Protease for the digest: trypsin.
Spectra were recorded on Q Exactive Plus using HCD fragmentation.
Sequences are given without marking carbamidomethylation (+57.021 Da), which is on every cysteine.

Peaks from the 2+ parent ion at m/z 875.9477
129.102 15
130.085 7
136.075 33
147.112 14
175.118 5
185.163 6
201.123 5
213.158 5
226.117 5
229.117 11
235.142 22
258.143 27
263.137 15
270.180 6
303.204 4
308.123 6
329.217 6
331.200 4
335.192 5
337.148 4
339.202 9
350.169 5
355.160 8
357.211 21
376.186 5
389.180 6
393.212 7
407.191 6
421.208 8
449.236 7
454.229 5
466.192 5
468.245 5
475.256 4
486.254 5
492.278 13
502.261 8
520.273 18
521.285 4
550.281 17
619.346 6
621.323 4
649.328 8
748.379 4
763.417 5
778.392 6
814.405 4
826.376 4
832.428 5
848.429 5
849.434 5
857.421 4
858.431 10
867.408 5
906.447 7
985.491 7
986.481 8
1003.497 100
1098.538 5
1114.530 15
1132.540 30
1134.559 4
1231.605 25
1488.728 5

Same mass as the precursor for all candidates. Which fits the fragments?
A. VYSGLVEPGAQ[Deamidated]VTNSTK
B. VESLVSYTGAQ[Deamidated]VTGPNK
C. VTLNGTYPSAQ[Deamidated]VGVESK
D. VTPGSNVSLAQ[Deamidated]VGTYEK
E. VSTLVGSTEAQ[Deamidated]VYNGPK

A, i.e. VYSGLVEPGAQ[Deamidated]VTNSTK. The counts of b and y ions that match are 18 for A, 3 for B, 2 for C, 2 for D and 1 for E.

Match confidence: strong
Peak identities: 129.102: y1-H2O, 130.085: y1-NH3, 136.075: imm. Y, 147.112: y1, 185.163: int LV-CO, 201.123: int VT, 213.158: int LV, 226.117: int PGA, 229.117: int VE, 235.142: a2, 258.143: int SGL, 263.137: b2, 270.180: int GLV, 308.123: int YSG, 335.192: y3, 350.169: b3, 355.160: int EPGA, 357.211: int SGLV, 389.180: b4-H2O, 407.191: b4, 421.208: int YSGL, 449.236: y4, 454.229: int PGAQ[Deamidated]V, 492.278: a5, 502.261: y10(2+), 520.273: b5, 550.281: y5, 619.346: b6, 748.379: b7, 778.392: y7, 849.434: y8, 906.447: y9, 985.491: y10-H2O, 986.481: y10-NH3, 1003.497: y10, 1114.530: y11-H2O, 1132.540: y11, 1231.605: y12, 1488.728: y15